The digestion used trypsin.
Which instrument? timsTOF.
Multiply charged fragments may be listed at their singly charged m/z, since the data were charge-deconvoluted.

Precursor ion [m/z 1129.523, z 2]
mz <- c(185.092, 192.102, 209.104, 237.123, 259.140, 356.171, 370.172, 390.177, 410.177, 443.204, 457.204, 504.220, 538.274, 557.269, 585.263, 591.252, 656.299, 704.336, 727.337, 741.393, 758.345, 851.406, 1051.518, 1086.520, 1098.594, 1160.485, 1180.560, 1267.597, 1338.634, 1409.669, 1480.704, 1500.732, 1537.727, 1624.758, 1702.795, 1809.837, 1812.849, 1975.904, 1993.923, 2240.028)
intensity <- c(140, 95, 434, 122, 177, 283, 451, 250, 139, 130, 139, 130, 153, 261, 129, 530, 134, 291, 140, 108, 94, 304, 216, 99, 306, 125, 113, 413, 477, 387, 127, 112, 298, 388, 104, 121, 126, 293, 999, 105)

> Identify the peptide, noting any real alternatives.
* YTPSGQSGAAASESLFISNHAY [high, 99%]

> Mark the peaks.
int. PS at 185.092; int. HA at 209.104; a2 at 237.123; int. PSGQ at 370.172; y3 at 390.177; int. SNHA at 410.177; int. PSGQS at 457.204; y4 at 504.220; y5 at 591.252; y6 at 704.336; y7 at 851.406; y9 at 1051.518; y10 at 1180.560; y11 at 1267.597; y12 at 1338.634; y13 at 1409.669; y14 at 1480.704; y15 at 1537.727; y16 at 1624.758; y18 at 1809.837; y20-H2O at 1975.904; y20 at 1993.923

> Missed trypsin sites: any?
No missed sites.